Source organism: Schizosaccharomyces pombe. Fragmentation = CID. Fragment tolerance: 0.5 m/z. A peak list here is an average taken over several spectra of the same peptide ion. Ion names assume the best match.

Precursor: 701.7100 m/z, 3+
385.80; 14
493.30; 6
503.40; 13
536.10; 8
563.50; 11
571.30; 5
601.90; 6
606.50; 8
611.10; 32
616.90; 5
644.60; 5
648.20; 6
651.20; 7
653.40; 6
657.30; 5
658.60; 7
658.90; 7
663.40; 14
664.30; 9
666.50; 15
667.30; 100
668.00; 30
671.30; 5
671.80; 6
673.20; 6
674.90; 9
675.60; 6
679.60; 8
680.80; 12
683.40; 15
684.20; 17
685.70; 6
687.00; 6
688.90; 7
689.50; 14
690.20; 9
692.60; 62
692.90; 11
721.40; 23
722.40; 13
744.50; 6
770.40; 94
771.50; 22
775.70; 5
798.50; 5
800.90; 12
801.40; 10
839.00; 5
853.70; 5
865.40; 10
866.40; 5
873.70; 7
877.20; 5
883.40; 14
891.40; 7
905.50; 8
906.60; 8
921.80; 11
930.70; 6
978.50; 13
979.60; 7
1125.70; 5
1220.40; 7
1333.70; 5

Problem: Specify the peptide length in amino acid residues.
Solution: Residues: 19.

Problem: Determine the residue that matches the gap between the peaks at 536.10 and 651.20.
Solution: The peaks are 115.10 apart, matching aspartate (D) with residue mass 115.03.

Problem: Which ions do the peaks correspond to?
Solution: b11^2+ (667.30), y8 (770.40), b10^2+ (611.10), y8 13C (771.50), y9 (883.40), y8^2+ (385.80), y5 (503.40), b8 or y18^2+ (978.50), b14^2+ (800.90), y11^2+ (563.50), b7 (865.40), b4 (536.10), b5 (651.20), b10-H2O^2+ (601.90), b13^2+ (744.50), b17^2+ (930.70), b7 13C (866.40), y11 (1125.70), b11 (1333.70)

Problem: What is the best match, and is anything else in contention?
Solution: FM[Oxidation]QIDTLINQLPGISTAPK 0.99

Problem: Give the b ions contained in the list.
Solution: b4, b5, b7, b10, b11, b13, b14 and b17.